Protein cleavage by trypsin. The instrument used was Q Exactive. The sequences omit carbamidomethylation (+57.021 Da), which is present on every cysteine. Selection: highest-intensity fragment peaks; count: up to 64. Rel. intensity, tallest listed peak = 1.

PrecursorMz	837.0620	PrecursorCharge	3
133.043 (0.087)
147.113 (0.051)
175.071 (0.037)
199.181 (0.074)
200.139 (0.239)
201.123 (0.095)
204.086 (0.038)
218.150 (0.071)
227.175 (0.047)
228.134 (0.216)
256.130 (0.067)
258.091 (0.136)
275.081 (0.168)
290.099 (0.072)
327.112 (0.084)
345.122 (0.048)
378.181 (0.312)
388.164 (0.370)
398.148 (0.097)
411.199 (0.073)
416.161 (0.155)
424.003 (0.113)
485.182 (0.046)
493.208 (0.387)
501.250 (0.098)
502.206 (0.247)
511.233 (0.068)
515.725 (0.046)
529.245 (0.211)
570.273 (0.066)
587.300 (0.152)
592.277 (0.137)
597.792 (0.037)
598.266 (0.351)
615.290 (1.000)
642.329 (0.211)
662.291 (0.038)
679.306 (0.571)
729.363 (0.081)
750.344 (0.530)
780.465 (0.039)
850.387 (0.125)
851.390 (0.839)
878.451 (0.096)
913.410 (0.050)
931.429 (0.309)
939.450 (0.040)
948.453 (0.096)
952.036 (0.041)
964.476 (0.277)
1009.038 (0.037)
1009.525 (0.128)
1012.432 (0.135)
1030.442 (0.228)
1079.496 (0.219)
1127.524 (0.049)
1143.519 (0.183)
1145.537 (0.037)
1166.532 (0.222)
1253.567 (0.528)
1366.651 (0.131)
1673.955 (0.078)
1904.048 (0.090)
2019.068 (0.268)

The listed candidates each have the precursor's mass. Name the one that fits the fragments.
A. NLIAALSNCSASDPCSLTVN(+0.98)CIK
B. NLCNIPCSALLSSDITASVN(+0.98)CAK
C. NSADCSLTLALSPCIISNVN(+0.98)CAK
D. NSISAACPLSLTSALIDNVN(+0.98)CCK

B, peptide NLCNIPCSALLSSDITASVN(+0.98)CAK. Counting the matched b and y ions gives 2 for A, 19 for B, 5 for C and 1 for D.

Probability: 99%
Peak annotations: b5 615.290, y8 851.390, y6 679.306, y7 750.344, y12 1253.567, y4 493.208, b3 388.164, b5-NH3 598.266, y3 378.181, y9 964.476, b4 502.206, a2 200.139, b9 1030.442, y11 1166.532, y10 1079.496, b2 228.134, internal-PCSAL 529.245, internal-PCSALL 642.329, b10 1143.519, internal-CN 275.081, internal-PCSA 416.161, a5 587.300, y5 592.277, internal-PC 258.091, b9-H2O 1012.432, y13 1366.651, internal-LCNI 501.250, y2-NH3 201.123, Imm-C(cam) 133.043, internal-PCS-H2O 327.112, internal-LL-CO 199.181, internal-SSD 290.099, y2 218.150, y1 147.113, internal-PCS 345.122, internal-LL 227.175, b4-NH3 485.182, internal-SS 175.071